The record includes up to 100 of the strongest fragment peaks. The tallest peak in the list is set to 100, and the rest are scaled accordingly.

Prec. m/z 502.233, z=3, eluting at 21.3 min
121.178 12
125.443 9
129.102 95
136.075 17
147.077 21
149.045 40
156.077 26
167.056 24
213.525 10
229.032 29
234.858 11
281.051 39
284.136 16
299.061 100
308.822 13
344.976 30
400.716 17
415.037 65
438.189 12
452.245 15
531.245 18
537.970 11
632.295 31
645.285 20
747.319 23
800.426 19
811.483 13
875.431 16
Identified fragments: y1 +Q (147.077); y5 (632.295); y6 +D (747.319); b5 (531.245); b6 +N (645.285)
Rank 1: KGSEENLDEAREQ (prob. 0.90)
Modifications: none
Intensity explained: 15%
Order not fixed by the main ion series: K1-E5, E9-E12

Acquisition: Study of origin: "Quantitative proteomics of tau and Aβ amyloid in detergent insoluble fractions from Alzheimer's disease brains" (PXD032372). Sample species: Homo sapiens. Sample conditions: material: frontal cortex; clinical group: Alzheimer's disease. Proteins were proteolysed with Lys-N. For these measurements the instrument was Orbitrap Eclipse and fragmentation was done by HCD.